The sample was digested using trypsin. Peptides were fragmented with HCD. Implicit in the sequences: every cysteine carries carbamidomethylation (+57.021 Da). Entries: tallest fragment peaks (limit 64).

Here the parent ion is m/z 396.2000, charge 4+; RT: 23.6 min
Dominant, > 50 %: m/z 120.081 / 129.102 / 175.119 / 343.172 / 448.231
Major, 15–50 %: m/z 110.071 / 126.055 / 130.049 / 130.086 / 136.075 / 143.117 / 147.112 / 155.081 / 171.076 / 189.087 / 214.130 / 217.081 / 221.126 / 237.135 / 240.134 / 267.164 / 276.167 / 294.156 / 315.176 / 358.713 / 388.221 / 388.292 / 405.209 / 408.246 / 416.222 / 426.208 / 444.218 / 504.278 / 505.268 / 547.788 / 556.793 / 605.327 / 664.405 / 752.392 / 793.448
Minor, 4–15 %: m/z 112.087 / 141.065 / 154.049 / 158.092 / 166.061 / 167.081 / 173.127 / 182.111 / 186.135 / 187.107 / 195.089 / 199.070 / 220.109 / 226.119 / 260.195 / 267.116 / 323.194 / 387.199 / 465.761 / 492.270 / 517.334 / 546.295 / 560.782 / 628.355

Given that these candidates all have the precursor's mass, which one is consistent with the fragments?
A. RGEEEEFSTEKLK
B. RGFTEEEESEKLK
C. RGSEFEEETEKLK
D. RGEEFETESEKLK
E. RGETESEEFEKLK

E fits best.

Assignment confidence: 99%
Fragment matches: y1 147.112, y2 260.195, y3 388.292, y4 517.334, y5 664.405, y6 793.448, y8++ 505.268, b2 214.130, b3 343.172, b4 444.218, y1-H2O 129.102, y1-NH3 130.086, y6-H2O++ 388.221, y9-H2O++ 560.782, b4-H2O 426.208, a2 186.135, a3 315.176, a4 416.222, imm(R-NH3) 112.087, imm(F) 120.081